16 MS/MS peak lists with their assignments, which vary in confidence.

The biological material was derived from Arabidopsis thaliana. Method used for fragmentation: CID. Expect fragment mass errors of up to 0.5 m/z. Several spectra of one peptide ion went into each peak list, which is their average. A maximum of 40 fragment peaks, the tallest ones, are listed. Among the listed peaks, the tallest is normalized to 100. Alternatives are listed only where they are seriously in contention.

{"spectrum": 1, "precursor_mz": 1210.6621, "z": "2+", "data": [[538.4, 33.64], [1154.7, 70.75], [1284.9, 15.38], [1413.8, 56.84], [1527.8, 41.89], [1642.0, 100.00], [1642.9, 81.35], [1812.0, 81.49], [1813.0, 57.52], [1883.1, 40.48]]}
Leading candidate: (itraq8)-DLFLNTEEFIDAVASK(itraq8), 90%
Peaks accounted for:
- 538.4: y2 +SK(itraq8)
- 1154.7: y8
- 1413.8: b9
- 1642.0: b11 +ID
- 1812.0: b13 +AV
- 1883.1: b14 +A
- 1642.9: b11 isotope
- 1813.0: b13 isotope

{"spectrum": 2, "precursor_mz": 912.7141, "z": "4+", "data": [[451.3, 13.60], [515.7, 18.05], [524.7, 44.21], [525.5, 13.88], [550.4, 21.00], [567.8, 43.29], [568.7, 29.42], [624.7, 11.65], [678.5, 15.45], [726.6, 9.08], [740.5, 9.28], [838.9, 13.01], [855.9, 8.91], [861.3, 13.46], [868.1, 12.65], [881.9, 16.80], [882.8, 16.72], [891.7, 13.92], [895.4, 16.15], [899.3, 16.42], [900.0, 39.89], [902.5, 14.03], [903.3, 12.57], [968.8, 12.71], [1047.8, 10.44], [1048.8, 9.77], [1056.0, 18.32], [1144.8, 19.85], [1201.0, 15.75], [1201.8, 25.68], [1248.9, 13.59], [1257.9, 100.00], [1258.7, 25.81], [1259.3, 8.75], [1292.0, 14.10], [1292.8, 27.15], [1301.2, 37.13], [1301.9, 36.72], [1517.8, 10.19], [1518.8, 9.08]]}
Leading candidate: (itraq8)-SSSSSPSPDLDSSSSSSSSQVLLSPNGTGAVK(itraq8), 90%
Peaks accounted for:
- 451.3: y1 +K(itraq8)
- 550.4: y2 +V
- 678.5: y4 +GA
- 1047.8: y8
- 524.7: y8^2
- 567.8: y9^2 +S
- 624.7: y10^2 +L
- 968.8: y17^2
- 1056.0: y19^2 +SS
- 740.5: b5
- 726.6: b12^2
- 900.0: b16^2
- 1144.8: b21^2
- 1201.0: b22^2 +L
- 1257.9: b23^2 +L
- 1301.2: b24^2 +S
- 891.7: b16-18^2

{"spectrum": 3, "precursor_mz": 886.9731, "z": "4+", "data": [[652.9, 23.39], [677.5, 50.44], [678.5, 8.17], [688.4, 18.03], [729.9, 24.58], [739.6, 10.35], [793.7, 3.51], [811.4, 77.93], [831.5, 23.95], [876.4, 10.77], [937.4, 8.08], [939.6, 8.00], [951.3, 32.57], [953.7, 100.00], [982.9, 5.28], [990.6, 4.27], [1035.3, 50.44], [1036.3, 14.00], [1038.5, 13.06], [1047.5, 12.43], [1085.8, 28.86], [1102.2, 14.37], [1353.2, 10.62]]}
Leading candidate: (itraq8)-VIENANVIM(ox)ATYEDPLLGDVQVYPEK(itraq8), 60% / other, 40%
Peaks accounted for:
- 677.5: y3 +PEK(itraq8)
- 939.6: y5 +VY
- 953.7: y14^2
- 1035.3: y15^2 +Y
- 1085.8: y16^2 +T
- 831.5: b5
- 652.9: b9^2
- 688.4: b10^2 +A
- 1047.5: b16^2
- 1353.2: b22^2
- 982.9: b15-17^2
- 1038.5: b16-18^2
- 678.5: y3 isotope

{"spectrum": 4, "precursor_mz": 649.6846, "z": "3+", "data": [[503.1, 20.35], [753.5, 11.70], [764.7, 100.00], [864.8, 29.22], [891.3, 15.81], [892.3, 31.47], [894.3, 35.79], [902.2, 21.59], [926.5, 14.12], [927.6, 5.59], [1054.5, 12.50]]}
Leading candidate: (itraq8)-DAYVGDEAQSK(itraq8)R, 90%
Peaks accounted for:
- 764.7: y11^2
- 753.5: b4
- 1054.5: b7 +GDE
- 503.1: y6-18^2

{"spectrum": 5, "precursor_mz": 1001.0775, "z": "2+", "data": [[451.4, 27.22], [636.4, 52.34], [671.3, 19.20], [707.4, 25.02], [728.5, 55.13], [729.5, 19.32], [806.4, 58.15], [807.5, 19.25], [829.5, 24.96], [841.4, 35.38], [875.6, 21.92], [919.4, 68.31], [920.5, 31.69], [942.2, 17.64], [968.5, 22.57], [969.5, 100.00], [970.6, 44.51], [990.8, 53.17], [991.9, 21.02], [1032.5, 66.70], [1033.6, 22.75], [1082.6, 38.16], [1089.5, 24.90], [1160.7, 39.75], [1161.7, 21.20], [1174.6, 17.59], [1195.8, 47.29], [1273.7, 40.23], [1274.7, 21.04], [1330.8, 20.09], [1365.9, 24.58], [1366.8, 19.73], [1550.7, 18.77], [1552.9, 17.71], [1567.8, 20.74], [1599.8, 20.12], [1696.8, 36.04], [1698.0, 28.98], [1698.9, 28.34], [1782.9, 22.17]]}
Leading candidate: (itraq8)-ESDAVLLGAIGGYK(itraq8), 99%
Peaks accounted for:
- 451.4: y1 +K(itraq8)
- 671.3: y3 +GY
- 728.5: y4 +G
- 841.4: y5 +I
- 969.5: y7 +GA
- 1082.6: y8 +L
- 1195.8: y9 +L
- 1365.9: y11 +AV
- 1567.8: y13 +SD
- 636.4: b3 +(itraq8)-ESD
- 707.4: b4 +A
- 806.4: b5 +V
- 919.4: b6 +L
- 1032.5: b7 +L
- 1089.5: b8 +G
- 1160.7: b9 +A
- 1273.7: b10 +I
- 1330.8: b11 +G
- 1550.7: b13 +GY
- 729.5: y4 isotope
- 807.5: b5 isotope
- 920.5: b6 isotope
- 970.6: y7 isotope
- 1033.6: b7 isotope
- 1161.7: b9 isotope
- 1274.7: b10 isotope
- 1366.8: y11 isotope

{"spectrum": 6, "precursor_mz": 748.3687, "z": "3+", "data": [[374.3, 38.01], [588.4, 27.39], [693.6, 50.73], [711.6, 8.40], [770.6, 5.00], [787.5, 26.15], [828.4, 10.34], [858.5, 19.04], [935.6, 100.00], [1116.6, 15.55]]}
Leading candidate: (itraq8)-DESSPYAAM(ox)LAAQDVAQR, 60% / other, 40%
Peaks accounted for:
- 374.3: y3 +AQR
- 588.4: y5 +DV
- 787.5: y7 +AQ
- 858.5: y8 +A
- 693.6: b10^2
- 828.4: b13^2 +AAQ
- 935.6: b15^2 +DV
- 770.6: y7-17

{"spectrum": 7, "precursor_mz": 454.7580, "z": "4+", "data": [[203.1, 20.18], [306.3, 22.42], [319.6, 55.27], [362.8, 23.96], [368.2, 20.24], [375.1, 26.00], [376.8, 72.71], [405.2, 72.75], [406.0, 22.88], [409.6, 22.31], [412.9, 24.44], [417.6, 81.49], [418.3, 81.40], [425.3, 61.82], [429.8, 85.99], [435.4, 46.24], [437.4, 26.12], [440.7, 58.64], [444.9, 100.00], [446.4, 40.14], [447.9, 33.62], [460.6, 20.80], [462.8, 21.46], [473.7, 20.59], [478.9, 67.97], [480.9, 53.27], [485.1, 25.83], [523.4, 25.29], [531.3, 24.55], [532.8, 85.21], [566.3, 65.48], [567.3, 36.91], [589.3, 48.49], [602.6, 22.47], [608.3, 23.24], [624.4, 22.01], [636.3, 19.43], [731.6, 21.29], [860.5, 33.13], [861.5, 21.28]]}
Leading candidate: (itraq8)-ILAEEFGWDK(itraq8), 99%
Peaks accounted for:
- 566.3: y2 +DK(itraq8)
- 376.8: y3^2 +W
- 405.2: y4^2 +G
- 478.9: y5^2 +F
- 418.3: b1 +(itraq8)-I
- 531.3: b2 +L
- 602.6: b3 +A
- 731.6: b4 +E
- 860.5: b5 +E
- 532.8: b7^2 +FG
- 861.5: b5 isotope

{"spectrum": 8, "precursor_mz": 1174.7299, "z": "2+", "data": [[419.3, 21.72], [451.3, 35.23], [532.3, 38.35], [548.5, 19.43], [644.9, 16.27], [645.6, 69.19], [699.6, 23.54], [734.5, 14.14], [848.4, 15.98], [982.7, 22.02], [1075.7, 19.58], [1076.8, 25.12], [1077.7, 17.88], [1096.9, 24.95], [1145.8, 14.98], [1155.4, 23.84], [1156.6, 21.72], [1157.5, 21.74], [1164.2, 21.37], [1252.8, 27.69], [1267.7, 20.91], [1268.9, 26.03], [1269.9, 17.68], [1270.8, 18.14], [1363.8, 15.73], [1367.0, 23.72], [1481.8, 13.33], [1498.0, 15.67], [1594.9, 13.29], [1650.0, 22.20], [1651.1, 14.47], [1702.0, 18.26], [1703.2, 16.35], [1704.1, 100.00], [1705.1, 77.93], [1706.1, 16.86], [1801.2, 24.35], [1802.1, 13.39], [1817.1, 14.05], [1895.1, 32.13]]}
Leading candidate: (itraq8)-NLLPLLQGNVGLIFTK(itraq8), 99%
Peaks accounted for:
- 451.3: y1 +K(itraq8)
- 699.6: y3 +FT
- 982.7: y6 +GLI
- 1252.8: y9 +GNV
- 1704.1: y13
- 1817.1: y14 +L
- 419.3: b1 +(itraq8)-N
- 532.3: b2 +L
- 645.6: b3 +L
- 1096.9: b7
- 1267.7: b9 +GN
- 1367.0: b10 +V
- 1650.0: b13 +GLI
- 1363.8: y10-17
- 1651.1: b13 isotope
- 1705.1: y13 isotope

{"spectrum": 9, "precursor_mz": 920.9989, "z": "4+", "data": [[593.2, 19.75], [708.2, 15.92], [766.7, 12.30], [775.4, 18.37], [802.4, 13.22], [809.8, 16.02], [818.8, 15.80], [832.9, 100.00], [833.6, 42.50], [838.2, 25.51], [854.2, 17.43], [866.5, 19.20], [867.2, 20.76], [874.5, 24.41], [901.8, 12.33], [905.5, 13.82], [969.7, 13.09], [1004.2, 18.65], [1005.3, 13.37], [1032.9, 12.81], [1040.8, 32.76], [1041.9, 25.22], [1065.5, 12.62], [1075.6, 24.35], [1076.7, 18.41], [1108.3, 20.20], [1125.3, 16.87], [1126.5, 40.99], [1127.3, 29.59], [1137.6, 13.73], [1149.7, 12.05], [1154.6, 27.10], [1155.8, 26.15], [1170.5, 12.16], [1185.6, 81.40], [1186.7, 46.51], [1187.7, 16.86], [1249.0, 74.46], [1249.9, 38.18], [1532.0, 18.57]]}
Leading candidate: (itraq8)-VVGIDLGTTNSAVAAM(ox)EGGK(itraq8)PTIVTNAEGQR, 90%
Peaks accounted for:
- 775.4: y7
- 874.5: y8 +V
- 1185.6: y11 +PTI
- 809.8: y12^2 +K(itraq8)
- 866.5: y14^2 +GG
- 1075.6: y18^2
- 1125.3: y19^2 +V
- 901.8: b6
- 1532.0: b13
- 766.7: b13^2
- 1004.2: b18^2
- 1032.9: b19^2 +G
- 1249.0: b20^2 +K(itraq8)
- 1186.7: y11 isotope

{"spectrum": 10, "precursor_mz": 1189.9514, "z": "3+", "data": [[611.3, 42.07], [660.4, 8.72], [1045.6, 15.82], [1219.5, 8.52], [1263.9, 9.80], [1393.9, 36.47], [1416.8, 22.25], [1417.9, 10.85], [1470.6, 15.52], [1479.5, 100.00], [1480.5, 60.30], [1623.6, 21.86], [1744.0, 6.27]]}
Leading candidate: (itraq8)-GLANSALISAVDDVLWDMNRPLEGDC(cam)K(itraq8), 60% / other, 40%
Peaks accounted for:
- 611.3: y2 +C(cam)K(itraq8)
- 1219.5: y18^2
- 660.4: b4
- 1416.8: b12
- 1744.0: b15 +DVL
- 1479.5: b25^2
- 1470.6: b25-18^2 or b25-17^2
- 1417.9: b12 isotope

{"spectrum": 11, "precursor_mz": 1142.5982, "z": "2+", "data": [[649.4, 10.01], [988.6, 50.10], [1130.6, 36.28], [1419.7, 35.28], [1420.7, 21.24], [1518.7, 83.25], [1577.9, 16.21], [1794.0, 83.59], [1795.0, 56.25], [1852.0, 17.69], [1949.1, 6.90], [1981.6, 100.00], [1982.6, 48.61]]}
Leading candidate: (itraq8)-WSPELAAAC(cam)EVWK(itraq8)E, 90%
Peaks accounted for:
- 1794.0: y13
- 988.6: b6
- 1130.6: b8 +AA
- 1419.7: b10 +C(cam)E
- 1518.7: b11 +V
- 1420.7: b10 isotope
- 1795.0: y13 isotope

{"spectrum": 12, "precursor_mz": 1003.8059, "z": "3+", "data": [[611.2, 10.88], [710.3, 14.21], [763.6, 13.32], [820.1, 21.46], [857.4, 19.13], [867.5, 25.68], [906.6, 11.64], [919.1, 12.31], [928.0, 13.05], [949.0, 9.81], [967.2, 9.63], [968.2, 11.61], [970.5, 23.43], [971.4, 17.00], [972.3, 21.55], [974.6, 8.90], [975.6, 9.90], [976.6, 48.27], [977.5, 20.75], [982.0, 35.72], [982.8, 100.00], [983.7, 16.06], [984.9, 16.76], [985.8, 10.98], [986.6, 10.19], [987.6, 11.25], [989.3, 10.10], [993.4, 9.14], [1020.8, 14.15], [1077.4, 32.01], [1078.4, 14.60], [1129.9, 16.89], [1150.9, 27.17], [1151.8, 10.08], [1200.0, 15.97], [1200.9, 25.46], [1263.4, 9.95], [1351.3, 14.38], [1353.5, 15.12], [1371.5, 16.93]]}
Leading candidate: (itraq8)-GC(cam)TMLHPGYGFLSENALFVEM(ox)C(cam)R, 90%
Peaks accounted for:
- 611.2: y4
- 710.3: y5 +V
- 857.4: y6 +F
- 970.5: y7 +L
- 1371.5: y11
- 867.5: b5
- 763.6: b11^2
- 820.1: b12^2 +L
- 928.0: b14^2 +SE
- 984.9: b15^2 +N
- 1020.8: b16^2 +A
- 1077.4: b17^2 +L
- 1150.9: b18^2 +F
- 1200.0: b19^2 +V
- 919.1: b14-18^2
- 971.4: y7 isotope

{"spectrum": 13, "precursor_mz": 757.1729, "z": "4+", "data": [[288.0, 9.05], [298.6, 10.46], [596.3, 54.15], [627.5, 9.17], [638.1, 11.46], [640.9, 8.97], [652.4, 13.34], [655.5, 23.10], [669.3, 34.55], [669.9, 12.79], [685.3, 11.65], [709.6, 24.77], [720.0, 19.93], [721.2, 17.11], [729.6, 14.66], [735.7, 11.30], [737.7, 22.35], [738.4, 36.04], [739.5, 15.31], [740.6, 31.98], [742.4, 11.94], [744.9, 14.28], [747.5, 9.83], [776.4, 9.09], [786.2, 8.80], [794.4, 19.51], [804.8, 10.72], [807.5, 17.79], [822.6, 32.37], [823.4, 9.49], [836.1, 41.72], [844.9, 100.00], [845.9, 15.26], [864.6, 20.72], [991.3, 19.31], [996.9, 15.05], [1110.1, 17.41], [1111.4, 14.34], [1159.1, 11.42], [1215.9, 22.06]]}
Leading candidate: (itraq8)-GFLGQPQLEEALTGMDLVIIPAGVPR, 90%
Peaks accounted for:
- 596.3: y6
- 298.6: y6^2
- 709.6: y7 +I
- 822.6: y8 +I
- 640.9: y12^2
- 669.3: y13^2 +G
- 720.0: y14^2 +T
- 776.4: y15^2 +L
- 1110.1: y21^2
- 807.5: b5
- 638.1: b9^2
- 844.9: b13^2
- 996.9: b16^2 +GMD
- 1159.1: b19^2 +LVI
- 1215.9: b20^2 +I
- 836.1: b13-18^2
- 864.6: b14-18^2

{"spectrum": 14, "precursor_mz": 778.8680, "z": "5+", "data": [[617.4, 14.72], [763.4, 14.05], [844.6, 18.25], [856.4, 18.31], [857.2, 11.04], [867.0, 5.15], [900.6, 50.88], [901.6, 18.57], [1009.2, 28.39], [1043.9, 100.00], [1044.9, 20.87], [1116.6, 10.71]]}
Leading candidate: (itraq8)-IAQIIGPVLDVAFPPGK(itraq8)MPNIYNALVVK(itraq8), 60% / other, 40%
Peaks accounted for:
- 856.4: y18^3
- 617.4: b3 +(itraq8)-IAQ
- 900.6: b6 +IIG
- 901.6: b6 isotope

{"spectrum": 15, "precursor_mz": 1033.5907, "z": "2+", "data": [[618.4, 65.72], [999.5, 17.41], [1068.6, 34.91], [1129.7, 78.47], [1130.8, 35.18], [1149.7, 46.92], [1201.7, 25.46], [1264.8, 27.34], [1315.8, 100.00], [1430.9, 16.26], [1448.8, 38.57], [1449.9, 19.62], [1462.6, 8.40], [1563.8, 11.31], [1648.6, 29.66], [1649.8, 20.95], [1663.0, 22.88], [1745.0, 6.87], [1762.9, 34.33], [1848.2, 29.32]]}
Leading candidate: (itraq8)-VVDLADIVAN(deam)NWK(itraq8), 95%
Peaks accounted for:
- 1149.7: y7
- 1264.8: y8 +D
- 1448.8: y10 +LA
- 1563.8: y11 +D
- 1663.0: y12 +V
- 618.4: b3 +(itraq8)-VVD
- 1129.7: b8
- 1315.8: b10 +AN(deam)
- 1430.9: y10-18
- 1130.8: b8 isotope
- 1449.9: y10 isotope

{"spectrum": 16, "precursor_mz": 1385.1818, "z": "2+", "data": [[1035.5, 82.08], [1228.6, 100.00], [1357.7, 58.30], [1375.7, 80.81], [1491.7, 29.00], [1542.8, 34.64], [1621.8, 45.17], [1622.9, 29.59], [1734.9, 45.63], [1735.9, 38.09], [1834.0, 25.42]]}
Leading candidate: (itraq8)-GNEMAEVLMDFPQLTMTLPDGR, 60% / other, 40%
Peaks accounted for:
- 1228.6: y11
- 1375.7: y12 +F
- 1621.8: y14 +MD
- 1734.9: y15 +L
- 1834.0: y16 +V
- 1035.5: b7
- 1622.9: y14 isotope
- 1735.9: y15 isotope